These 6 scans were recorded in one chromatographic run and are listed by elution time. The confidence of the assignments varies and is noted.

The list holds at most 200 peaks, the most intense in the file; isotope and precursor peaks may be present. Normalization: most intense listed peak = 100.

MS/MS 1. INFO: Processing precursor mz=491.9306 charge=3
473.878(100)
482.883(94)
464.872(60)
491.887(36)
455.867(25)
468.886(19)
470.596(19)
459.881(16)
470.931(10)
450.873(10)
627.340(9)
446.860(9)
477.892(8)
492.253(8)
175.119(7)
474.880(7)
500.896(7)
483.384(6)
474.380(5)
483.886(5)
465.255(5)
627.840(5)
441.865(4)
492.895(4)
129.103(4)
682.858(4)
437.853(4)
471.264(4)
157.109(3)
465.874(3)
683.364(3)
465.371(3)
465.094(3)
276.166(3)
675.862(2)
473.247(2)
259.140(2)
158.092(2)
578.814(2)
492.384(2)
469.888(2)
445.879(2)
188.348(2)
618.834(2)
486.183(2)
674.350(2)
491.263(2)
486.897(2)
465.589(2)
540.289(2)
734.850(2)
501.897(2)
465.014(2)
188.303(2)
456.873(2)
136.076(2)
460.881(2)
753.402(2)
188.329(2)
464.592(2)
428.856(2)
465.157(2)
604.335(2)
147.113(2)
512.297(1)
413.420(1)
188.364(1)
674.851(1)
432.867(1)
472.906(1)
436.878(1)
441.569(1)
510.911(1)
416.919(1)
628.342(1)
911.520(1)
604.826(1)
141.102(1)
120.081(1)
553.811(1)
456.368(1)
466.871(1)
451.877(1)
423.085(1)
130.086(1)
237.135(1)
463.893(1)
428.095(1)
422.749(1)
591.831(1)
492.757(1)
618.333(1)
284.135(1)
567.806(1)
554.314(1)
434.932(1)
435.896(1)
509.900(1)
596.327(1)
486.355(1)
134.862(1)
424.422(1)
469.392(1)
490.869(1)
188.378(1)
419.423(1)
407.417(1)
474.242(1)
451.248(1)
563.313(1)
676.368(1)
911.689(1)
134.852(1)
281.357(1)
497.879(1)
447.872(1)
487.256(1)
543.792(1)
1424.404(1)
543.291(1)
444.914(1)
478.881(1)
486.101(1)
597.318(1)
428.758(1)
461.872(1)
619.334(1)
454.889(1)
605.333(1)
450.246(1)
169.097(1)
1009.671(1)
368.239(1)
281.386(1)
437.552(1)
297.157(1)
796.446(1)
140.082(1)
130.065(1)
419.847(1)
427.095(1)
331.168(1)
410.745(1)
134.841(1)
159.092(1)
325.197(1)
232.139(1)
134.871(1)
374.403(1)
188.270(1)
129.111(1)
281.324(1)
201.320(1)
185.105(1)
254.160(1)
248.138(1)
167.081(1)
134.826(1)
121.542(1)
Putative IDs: not identified
Observed mass: 1472.770 Da

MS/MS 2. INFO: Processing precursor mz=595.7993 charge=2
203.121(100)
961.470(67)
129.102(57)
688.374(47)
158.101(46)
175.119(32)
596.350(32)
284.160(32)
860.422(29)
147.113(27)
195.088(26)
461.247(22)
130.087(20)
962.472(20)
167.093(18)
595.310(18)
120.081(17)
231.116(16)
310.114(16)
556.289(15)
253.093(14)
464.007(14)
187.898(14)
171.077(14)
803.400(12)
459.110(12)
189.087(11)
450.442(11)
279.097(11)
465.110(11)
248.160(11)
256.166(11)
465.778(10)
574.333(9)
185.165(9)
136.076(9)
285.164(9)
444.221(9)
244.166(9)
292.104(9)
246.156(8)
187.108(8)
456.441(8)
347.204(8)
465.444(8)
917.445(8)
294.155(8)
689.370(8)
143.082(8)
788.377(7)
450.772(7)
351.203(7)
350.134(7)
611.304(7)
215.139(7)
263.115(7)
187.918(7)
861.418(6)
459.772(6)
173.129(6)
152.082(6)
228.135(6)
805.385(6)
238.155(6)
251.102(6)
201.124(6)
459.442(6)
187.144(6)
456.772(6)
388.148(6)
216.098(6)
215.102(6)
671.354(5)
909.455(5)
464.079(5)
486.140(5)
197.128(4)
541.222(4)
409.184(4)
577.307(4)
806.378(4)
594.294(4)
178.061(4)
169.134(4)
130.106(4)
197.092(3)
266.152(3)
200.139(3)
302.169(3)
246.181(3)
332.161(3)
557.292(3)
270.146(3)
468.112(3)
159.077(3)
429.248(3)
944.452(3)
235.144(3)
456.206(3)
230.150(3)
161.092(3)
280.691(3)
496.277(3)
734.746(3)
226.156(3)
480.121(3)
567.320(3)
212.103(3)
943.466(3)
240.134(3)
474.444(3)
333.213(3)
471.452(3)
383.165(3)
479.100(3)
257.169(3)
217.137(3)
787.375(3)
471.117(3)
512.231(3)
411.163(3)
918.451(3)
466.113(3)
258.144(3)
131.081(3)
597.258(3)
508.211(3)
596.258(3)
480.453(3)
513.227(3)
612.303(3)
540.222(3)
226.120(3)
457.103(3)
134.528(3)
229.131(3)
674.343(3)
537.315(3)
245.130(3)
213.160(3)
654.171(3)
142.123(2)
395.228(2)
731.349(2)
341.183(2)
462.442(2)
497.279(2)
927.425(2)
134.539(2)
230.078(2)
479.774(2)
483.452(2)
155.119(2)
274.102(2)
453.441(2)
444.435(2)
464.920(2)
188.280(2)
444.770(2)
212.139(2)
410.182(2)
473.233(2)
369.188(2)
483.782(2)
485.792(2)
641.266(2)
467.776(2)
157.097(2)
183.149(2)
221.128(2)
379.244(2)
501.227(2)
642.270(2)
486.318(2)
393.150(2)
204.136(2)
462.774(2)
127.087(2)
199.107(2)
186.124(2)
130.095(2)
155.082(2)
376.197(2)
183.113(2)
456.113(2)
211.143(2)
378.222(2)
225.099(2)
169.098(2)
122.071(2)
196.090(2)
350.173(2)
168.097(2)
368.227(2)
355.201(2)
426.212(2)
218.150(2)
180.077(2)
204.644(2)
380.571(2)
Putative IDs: no peptide assigned
Observed mass: 1189.584 Da

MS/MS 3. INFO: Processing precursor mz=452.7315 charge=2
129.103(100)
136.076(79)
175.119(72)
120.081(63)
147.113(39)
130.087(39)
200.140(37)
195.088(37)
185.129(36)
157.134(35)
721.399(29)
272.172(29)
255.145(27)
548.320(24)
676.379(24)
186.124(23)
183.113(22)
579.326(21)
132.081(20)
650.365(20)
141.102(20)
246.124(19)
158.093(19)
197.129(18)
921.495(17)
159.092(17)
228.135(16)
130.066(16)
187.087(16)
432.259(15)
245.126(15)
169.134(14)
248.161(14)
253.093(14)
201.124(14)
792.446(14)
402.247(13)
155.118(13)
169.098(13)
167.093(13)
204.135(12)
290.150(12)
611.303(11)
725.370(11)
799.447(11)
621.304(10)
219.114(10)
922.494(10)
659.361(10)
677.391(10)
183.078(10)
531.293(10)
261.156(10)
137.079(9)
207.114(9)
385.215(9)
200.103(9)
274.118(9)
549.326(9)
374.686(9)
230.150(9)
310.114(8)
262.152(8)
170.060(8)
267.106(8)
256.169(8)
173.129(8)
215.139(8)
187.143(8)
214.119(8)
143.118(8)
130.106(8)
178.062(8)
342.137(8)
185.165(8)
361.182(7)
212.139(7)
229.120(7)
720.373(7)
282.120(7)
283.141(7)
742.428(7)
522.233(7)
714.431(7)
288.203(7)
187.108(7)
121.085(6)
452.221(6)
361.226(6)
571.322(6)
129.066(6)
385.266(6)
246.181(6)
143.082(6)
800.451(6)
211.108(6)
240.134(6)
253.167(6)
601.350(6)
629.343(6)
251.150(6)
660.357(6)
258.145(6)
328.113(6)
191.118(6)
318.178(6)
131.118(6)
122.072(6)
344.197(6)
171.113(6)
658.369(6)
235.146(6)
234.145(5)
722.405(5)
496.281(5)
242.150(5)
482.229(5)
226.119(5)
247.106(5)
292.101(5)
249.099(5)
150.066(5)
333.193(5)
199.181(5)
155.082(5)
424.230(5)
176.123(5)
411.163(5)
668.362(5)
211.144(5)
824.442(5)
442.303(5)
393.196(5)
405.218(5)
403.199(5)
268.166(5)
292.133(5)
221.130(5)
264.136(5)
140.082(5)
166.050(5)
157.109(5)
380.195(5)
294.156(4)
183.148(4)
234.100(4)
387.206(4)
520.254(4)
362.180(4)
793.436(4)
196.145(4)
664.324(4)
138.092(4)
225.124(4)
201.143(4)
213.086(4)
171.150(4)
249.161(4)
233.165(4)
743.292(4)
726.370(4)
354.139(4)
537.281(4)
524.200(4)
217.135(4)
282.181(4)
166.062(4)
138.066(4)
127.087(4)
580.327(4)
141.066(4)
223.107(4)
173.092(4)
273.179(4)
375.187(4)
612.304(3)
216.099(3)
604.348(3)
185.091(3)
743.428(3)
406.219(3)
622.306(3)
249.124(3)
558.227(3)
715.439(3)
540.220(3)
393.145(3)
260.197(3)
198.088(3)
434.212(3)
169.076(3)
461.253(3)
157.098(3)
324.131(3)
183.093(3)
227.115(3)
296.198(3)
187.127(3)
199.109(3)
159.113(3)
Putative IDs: not identified
Observed mass: 903.448 Da

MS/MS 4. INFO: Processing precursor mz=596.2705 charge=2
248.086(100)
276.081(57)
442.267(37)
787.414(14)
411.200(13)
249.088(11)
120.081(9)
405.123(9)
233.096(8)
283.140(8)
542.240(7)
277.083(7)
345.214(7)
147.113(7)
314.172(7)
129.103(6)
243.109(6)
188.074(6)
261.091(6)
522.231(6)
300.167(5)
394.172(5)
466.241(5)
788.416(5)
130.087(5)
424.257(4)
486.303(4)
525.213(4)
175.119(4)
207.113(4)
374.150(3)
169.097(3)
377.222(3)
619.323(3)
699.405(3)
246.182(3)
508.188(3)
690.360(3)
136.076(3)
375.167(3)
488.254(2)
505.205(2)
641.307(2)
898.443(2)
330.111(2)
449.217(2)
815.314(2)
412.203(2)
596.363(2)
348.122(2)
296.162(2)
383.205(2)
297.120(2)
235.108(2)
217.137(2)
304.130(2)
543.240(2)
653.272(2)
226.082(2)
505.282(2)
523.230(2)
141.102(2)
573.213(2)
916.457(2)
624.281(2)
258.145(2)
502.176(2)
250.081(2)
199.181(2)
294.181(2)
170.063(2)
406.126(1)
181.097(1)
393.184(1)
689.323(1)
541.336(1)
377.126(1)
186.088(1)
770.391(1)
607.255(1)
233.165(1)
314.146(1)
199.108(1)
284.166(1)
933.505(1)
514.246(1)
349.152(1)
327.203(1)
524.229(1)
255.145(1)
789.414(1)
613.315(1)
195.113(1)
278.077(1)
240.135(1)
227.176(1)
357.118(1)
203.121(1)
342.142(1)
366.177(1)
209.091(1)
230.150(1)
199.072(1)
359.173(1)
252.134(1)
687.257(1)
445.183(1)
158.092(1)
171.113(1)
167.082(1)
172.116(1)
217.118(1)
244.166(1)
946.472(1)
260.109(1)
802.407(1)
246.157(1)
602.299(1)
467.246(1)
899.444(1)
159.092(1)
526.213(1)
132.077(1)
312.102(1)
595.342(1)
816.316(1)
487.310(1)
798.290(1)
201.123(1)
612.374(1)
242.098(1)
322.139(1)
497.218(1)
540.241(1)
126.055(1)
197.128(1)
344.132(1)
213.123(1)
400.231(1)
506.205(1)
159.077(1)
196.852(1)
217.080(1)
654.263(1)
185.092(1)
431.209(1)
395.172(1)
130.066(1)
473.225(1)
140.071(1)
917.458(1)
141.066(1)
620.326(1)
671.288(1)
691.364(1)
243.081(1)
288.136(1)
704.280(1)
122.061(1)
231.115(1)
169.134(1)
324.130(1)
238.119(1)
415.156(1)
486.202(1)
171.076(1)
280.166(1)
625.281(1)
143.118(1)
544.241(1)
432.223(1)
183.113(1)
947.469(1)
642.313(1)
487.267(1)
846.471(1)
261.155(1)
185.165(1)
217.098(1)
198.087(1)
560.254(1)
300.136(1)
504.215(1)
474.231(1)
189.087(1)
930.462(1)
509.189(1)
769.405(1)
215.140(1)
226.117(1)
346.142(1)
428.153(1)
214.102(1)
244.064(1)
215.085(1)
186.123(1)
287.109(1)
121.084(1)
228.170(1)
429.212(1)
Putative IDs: not identified
Observed mass: 1190.526 Da

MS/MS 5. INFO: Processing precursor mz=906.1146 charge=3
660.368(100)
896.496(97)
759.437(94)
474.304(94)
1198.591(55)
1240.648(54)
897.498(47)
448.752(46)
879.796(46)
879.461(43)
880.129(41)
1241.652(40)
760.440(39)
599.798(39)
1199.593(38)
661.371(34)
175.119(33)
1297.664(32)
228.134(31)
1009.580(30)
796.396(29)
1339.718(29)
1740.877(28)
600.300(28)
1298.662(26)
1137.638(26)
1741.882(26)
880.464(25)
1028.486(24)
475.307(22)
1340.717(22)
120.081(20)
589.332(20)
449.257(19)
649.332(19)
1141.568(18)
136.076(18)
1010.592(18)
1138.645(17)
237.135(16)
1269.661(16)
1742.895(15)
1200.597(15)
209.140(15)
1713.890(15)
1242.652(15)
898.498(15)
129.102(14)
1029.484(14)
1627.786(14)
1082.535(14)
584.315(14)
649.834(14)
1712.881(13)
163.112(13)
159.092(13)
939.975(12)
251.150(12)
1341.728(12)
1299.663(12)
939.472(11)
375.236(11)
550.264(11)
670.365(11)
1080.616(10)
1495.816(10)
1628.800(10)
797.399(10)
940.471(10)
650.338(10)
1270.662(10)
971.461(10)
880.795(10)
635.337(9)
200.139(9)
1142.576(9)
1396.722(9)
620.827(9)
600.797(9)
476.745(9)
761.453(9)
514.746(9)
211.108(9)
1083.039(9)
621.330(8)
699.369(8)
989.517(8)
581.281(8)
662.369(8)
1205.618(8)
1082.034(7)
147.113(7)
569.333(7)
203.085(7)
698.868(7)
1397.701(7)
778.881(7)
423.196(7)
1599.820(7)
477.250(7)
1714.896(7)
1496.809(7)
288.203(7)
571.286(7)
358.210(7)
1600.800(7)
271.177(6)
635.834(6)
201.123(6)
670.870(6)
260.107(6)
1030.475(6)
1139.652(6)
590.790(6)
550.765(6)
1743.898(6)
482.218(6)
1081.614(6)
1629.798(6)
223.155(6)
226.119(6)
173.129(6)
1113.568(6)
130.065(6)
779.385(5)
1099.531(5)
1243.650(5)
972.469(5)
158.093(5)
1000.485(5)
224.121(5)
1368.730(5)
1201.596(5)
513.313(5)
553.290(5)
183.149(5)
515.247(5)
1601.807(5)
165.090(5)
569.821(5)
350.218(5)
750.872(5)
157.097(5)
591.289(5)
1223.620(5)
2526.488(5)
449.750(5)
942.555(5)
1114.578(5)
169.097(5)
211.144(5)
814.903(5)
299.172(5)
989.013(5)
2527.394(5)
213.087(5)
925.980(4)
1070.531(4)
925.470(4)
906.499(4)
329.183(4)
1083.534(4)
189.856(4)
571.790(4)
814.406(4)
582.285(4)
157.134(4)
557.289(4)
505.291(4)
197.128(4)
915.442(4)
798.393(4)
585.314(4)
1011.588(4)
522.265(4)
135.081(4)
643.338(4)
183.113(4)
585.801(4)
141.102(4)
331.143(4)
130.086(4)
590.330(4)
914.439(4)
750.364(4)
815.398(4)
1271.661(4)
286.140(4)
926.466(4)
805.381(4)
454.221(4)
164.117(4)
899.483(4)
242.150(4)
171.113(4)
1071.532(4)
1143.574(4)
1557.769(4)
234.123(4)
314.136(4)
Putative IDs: not identified
Observed mass: 2715.322 Da

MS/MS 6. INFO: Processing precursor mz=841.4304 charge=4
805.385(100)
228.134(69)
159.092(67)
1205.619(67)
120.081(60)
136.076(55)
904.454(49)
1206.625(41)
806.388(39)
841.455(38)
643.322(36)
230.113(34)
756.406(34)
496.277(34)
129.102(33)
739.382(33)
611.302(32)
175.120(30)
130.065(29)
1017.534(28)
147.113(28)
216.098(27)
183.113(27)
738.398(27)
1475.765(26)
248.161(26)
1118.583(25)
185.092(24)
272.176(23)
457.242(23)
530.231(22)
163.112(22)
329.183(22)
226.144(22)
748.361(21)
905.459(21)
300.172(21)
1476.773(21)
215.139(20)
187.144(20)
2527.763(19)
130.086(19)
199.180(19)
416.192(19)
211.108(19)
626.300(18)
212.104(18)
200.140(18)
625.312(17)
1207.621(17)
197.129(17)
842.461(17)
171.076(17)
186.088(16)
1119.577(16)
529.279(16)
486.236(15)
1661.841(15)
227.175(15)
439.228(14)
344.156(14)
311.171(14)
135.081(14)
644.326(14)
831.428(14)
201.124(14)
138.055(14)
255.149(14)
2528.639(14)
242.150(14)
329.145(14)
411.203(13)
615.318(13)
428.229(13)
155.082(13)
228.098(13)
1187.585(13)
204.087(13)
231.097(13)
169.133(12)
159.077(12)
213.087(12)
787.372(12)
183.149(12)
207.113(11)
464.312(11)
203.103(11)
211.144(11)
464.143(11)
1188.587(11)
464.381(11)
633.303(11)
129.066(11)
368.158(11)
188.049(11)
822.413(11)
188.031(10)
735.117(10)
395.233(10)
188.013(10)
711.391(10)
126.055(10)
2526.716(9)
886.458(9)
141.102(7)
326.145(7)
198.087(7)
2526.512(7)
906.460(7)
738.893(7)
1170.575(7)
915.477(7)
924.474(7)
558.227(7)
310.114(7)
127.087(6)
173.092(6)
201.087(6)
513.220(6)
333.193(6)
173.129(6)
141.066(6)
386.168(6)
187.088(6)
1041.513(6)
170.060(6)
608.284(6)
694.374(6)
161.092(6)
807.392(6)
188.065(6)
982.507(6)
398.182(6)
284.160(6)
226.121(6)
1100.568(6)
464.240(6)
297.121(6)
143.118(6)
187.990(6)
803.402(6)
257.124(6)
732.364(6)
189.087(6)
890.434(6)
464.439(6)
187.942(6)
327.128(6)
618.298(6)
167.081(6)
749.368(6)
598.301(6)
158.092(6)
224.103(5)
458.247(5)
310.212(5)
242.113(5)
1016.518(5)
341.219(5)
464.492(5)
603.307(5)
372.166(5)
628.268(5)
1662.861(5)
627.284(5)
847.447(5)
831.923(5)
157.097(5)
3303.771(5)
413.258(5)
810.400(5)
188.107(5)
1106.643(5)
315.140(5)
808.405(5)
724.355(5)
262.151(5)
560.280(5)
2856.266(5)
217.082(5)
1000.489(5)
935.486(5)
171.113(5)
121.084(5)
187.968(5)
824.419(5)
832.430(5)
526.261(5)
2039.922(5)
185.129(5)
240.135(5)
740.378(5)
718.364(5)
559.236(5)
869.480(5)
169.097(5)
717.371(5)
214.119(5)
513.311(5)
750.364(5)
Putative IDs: not identified
Observed mass: 3361.692 Da

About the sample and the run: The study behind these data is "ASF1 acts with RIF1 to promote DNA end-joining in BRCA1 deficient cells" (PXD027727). The sample analysed here came from Homo sapiens. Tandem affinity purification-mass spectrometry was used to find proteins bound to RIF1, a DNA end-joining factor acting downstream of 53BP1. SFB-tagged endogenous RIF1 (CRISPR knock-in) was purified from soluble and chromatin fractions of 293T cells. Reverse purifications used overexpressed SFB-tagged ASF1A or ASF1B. Streptavidin then S-protein tandem affinity purification from NETN lysates; SDS-PAGE, Coomassie bands excised, in-gel trypsin digestion; nano RP-HPLC 5-35% acetonitrile gradient; Q Exactive HF positive mode DDA; Mascot search. Experimental condition: strain: HEK293T; material: cells; genotype: overexpression of SFB-tagged ASF1A; treatment: bait: SFB-ASF1A; extract: tandem affinity purification. The digesting enzyme was trypsin. Fragmentation: HCD; instrument: Q Exactive HF.